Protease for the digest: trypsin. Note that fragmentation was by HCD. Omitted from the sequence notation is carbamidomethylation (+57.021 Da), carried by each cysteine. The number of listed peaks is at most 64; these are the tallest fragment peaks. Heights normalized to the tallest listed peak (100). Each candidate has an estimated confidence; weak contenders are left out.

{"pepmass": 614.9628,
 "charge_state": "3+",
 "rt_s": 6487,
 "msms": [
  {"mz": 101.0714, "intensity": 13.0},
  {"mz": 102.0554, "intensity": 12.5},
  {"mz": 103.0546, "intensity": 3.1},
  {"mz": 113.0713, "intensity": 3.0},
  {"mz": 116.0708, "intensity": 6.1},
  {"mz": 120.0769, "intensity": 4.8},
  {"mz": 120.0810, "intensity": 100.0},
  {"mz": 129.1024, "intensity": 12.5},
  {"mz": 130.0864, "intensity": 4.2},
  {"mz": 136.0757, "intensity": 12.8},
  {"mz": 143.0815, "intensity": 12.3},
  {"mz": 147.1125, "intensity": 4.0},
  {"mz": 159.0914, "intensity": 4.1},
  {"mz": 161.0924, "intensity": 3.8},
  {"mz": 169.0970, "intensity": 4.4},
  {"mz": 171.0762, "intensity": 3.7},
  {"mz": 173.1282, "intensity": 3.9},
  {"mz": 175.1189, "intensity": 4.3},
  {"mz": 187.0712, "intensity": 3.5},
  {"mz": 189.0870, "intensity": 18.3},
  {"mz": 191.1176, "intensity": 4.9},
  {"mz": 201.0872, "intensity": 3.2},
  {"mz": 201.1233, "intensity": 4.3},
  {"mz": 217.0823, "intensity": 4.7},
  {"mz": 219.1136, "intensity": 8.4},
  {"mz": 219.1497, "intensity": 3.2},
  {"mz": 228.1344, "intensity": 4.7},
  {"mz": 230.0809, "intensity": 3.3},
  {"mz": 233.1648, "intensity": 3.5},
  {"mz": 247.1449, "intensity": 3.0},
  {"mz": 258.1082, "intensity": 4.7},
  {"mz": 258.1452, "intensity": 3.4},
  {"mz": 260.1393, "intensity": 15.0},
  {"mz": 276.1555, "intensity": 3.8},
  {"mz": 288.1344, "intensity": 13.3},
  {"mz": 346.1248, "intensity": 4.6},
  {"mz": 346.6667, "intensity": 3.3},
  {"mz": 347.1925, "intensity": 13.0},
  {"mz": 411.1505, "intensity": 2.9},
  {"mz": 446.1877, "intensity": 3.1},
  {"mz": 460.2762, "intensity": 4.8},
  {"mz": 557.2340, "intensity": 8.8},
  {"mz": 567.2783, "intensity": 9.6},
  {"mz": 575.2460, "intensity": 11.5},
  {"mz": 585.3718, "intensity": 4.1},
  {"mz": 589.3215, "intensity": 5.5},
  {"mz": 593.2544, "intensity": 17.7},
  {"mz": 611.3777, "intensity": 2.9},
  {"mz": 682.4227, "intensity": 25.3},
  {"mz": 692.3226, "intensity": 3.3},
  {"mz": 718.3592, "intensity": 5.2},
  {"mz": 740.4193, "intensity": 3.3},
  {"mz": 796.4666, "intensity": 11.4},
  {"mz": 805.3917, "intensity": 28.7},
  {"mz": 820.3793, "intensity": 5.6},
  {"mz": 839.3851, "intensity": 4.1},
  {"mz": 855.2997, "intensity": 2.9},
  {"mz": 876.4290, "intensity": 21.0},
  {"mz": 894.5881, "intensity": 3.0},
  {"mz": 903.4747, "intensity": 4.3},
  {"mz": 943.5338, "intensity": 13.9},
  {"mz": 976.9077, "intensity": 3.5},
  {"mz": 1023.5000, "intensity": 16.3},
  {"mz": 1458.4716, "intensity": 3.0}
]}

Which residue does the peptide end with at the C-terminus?
Lysine, i.e. K.

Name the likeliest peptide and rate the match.
STGEAFVQFASQ[Deamidated]EIAEK
How sure: 99%

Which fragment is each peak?
101.0714: Q immonium | 102.0554: E immonium | 120.0810: F immonium | 129.1024: y1-H2O | 130.0864: y1-NH3 | 147.1125: y1 | 161.0924: a2 | 171.0762: b2-H2O | 187.0712: internal-GE | 189.0870: b2 | 191.1176: internal-AF-CO | 201.0872: internal-EA | 217.0823: internal-SQ[Deamidated] | 219.1136: internal-AF | 219.1497: internal-FV-CO | 228.1344: internal-VQ | 247.1449: internal-FV | 258.1082: internal-GEA | 258.1452: y2-H2O | 276.1555: y2 | 346.1248: internal-SQ[Deamidated]E | 347.1925: y3 | 446.1877: b5 | 460.2762: y4 | 567.2783: y10-H2O++ | 575.2460: b6-H2O | 589.3215: y5 | 593.2544: b6 | 692.3226: b7 | 718.3592: y6 | 805.3917: y7 | 820.3793: b8 | 876.4290: y8 | 1023.5000: y9

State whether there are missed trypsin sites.
No, none.